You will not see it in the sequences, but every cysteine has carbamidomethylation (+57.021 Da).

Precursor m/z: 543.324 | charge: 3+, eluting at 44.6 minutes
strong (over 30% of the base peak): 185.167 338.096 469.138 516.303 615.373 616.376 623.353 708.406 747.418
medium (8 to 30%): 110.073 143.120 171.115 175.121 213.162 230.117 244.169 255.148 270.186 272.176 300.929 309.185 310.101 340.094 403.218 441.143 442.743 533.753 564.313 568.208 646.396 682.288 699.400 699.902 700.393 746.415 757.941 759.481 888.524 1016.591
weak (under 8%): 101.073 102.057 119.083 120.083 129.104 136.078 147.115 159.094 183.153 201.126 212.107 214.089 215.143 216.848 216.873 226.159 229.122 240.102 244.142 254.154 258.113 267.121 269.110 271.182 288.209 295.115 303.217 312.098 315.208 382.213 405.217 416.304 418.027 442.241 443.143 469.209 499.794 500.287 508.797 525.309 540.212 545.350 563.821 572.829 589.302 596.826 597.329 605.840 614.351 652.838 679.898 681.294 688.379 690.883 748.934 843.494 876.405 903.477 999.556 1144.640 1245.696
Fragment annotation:
101.073 → Q immonium
102.057 → E immonium
175.121 → y1
185.167 → a2
213.162 → b2
270.186 → b3
303.217 → y2
416.304 → y3
499.794 → y8-H2O²⁺
500.287 → y8-NH3²⁺
508.797 → y8²⁺
545.350 → y4
563.821 → y9-H2O²⁺
564.313 → y9-NH3²⁺
572.829 → y9²⁺
614.351 → y10-H2O²⁺
623.353 → y10²⁺
646.396 → y5
679.898 → y11²⁺
699.400 → y12-H2O²⁺
699.902 → y12-NH3²⁺
708.406 → y12²⁺
748.934 → y13-H2O²⁺
757.941 → y13²⁺
759.481 → y6
888.524 → y7
999.556 → y8-NH3
1016.591 → y8
1144.640 → y9
1245.696 → y10
Shortlist:
* IVGLTQQELTELKR: confident
Molecular formula: C71H126N20O23
Calculated mass: 1626.9305 Da
Explained intensity: 38%
Backbone bonds with an ion: 13 of 13
Source protein: Glycine--tRNA ligase beta subunit (glyS, A0AAW8RCC2)
Protein positions: 374-387
Residues the ladder does not order: none

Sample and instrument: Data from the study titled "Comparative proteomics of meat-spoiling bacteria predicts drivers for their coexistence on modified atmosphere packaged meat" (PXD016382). Sample conditions: material: bacterial cells; medium: meat simulation medium; time: exponential growth phase. Protein digestion was performed with trypsin. Mass spectrometer: Q Exactive HF-X. Fragmentation method: HCD.